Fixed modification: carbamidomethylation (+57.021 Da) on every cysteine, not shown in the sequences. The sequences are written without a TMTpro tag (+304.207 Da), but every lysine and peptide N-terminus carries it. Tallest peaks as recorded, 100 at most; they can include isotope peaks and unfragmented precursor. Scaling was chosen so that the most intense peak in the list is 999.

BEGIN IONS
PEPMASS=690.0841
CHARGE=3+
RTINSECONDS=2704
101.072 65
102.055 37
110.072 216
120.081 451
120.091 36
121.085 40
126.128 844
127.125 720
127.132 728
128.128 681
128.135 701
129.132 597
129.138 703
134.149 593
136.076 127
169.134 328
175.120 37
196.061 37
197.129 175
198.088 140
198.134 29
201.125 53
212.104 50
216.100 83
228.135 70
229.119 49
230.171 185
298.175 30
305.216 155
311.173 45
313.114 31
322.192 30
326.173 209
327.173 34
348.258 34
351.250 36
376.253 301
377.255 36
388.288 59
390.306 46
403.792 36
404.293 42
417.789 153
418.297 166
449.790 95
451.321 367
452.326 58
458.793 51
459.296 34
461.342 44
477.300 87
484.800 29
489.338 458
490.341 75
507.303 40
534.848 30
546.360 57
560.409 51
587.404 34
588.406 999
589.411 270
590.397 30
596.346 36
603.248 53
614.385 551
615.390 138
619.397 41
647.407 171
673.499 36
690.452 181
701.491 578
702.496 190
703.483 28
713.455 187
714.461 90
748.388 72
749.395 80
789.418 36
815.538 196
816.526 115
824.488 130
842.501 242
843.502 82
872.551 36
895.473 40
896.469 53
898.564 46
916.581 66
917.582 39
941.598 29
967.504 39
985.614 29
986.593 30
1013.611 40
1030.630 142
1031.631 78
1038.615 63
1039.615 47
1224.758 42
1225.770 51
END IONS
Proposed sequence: ALVINTNPVEVYK, probability 0.99
Elemental formula: C83[13C]14H160N18[15N]4O26
Precursor mass error: +3.8 ppm
Intensity explained: 79%
Cleavages seen: 11 of 12
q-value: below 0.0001
Source protein: Ras GTPase-activating-like protein IQGAP2 (Iqgap2, Q3UQ44)
Residues: 997-1009
Species: Mus musculus
Precursor neutral mass: 2067.230 Da
Order taken from the database: P8-V9
What each peak is: 102.06 imm. E, 126.13 reporter, 127.13 reporter, 127.13 reporter, 128.13 reporter, 128.14 reporter, 129.13 reporter, 129.14 reporter, 134.15 reporter, 136.08 imm. Y, 169.13 int PV-CO, 197.13 int PV, 198.09 int NT-H2O, 198.13 int PV M+1, 201.13 int VE-CO, 212.10 int NP, 216.10 int NT, 228.14 int IN, 229.12 int VE, 305.22 intact tag, 311.17 int NPV, 326.17 int PVE, 327.17 int PVE M+1, 348.26 a1, 376.25 b1, 377.26 b1 M+1, 451.32 y1, 452.33 y1 M+1, 461.34 a2, 489.34 b2, 490.34 b2 M+1, 560.41 a3, 588.41 b3, 589.41 b3 M+1, 614.39 y2, 615.39 y2 M+1, 673.50 a4, 701.49 b4, 702.50 b4 M+1, 713.46 y3, 714.46 y3 M+1, 815.54 b5, 824.49 y4-H2O, 842.50 y4, 843.50 y4 M+1, 898.56 b6-H2O, 916.58 b6, 917.58 b6 M+1, 1030.63 b7, 1031.63 b7 M+1, 1038.62 y6, 1039.62 y6 M+1

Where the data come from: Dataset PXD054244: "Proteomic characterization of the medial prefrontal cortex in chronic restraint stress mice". The analysed material came from Mus musculus. Conditions of this sample: material: medial prefrontal cortex. Cleavage enzyme: trypsin. What were the spectra measured on? Orbitrap Fusion Lumos.